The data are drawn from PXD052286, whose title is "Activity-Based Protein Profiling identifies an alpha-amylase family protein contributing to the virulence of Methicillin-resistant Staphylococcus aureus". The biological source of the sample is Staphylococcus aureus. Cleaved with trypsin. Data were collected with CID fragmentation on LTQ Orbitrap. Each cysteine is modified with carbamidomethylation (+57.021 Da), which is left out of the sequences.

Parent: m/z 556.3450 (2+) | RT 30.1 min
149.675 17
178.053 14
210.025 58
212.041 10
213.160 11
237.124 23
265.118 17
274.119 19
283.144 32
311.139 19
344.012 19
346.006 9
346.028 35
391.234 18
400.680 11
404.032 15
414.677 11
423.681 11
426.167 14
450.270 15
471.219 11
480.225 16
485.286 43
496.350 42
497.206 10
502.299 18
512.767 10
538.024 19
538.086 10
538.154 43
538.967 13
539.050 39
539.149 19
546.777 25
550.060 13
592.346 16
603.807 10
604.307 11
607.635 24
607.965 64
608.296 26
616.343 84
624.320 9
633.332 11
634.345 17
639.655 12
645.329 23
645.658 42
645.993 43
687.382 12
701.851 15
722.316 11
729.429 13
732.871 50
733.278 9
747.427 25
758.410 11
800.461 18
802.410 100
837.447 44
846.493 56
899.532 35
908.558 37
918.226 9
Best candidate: IVVALGGNALGK
Chance of being right: 0.99
Modifications: none
Molecular formula: C50H90N14O14
Calculated mass: 1110.6761 Da
Cleavages seen: 6 of 11
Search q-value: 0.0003
Source protein: Carbamate kinase 1 (arcC1, Q99UU0)
Protein positions: 4-15
Annotated peaks: b2 (213.160) | y10^2+ (450.270) | b5 (496.350) | y5 (502.299) | y7 (616.343) | y8 (729.429) | y9 (800.461) | y10 (899.532) | b10 (908.558)